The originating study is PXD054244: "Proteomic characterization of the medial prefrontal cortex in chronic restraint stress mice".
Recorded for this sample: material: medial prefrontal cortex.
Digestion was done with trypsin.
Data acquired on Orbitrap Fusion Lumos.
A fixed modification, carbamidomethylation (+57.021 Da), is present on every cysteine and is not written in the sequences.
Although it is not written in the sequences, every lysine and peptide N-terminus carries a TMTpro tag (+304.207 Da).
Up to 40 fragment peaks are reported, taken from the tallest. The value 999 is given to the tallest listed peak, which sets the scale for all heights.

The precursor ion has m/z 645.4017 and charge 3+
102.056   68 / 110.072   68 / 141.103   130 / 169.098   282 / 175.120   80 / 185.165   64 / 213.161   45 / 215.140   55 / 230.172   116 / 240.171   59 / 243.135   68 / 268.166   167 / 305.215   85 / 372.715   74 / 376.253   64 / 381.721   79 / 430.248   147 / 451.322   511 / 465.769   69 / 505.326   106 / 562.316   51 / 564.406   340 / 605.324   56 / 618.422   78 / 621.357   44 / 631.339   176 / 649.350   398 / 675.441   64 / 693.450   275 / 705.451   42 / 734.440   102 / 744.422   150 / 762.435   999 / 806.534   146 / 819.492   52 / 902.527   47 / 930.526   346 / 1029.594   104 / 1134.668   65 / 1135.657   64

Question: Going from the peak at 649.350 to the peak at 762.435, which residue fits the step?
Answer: A gap of 113.085 fits leucine or isoleucine (L/I), residue mass 113.084.

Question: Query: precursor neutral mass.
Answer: That works out to 1933.183 Da: (m/z − 1.00728) × 3.

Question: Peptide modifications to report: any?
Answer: The answer is no.

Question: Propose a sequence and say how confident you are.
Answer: AEGSLPAVVIEIK - 99%

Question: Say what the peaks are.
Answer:
762.435  b5
451.322  y1
649.350  b4
930.526  b7
564.406  y2
169.098  int PA
693.450  y3
631.339  b4-H2O
268.166  int PAV
744.422  b5-H2O
806.534  y4
141.103  int PA-CO
1029.594  b8
734.440  a5
305.215  tag ion
102.056  imm. E
243.135  int IE
185.165  int VI-CO
376.253  b1
675.441  y3-H2O
215.140  int IE-CO
562.316  b3
902.527  a7
213.161  int VI
621.357  a4

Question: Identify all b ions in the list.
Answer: b1, b3, b4, b5, b7 and b8.

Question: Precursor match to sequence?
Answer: Using the theoretical m/z of 645.3988, one obtains an error of +4.5 ppm.